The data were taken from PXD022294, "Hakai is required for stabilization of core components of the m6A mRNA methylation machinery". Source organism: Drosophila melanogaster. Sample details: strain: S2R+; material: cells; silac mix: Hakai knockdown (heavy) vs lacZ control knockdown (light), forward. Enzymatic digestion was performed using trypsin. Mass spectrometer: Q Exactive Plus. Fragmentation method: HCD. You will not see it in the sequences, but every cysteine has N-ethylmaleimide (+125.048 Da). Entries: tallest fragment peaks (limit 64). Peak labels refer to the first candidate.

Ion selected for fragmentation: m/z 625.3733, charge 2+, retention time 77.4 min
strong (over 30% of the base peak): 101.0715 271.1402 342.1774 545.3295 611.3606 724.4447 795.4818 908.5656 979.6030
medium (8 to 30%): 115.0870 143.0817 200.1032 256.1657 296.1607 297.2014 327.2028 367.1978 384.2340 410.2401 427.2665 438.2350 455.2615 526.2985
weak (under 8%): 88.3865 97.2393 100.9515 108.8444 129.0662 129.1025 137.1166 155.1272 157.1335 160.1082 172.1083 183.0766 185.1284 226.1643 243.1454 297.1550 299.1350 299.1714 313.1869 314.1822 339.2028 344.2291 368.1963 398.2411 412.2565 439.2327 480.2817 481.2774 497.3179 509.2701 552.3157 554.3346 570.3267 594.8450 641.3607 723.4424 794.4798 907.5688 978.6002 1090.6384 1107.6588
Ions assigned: y1 = 155.1272, y2 = 226.1643, y3 = 297.2014, y4 = 384.2340, y5 = 497.3179, y6 = 611.3606, y7 = 724.4447, y8 = 795.4818, y8^2+ = 398.2411, y9 = 908.5656, y10 = 979.6030, y11 = 1107.6588, y11^2+ = 554.3346, b2 = 143.0817, b3 = 271.1402, b4 = 342.1774, b5 = 455.2615, b6 = 526.2985, y1-H2O = 137.1166, y11-NH3 = 1090.6384, y11-H2O^2+ = 545.3295, b5-NH3 = 438.2350, b6-NH3 = 509.2701, a2 = 115.0870, a3 = 243.1454, a4 = 314.1822, a5 = 427.2665, internal AL-CO = 157.1335, internal AQ-CO = 172.1083, internal AL = 185.1284, internal AQ = 200.1032, internal ALA = 256.1657, internal AIN = 299.1714, internal QAL = 313.1869, internal LAIN = 412.2565, imm(Q) = 101.0715
Best candidate: AAQALAINISAAK[Label:13C(6)15N(2)] 99%
Formula: C48[13C]6H96N14[15N]2O17; Precursor error: +3.1 ppm; Share of listed intensity explained: 85%; Cleavages seen: 11 of 12; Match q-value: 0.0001; Source protein: Chaperonin containing TCP1 subunit 6 (CCT6, Q9VXQ5); Residues: 16-28; Organism: Drosophila melanogaster; Stretches of unproven order: none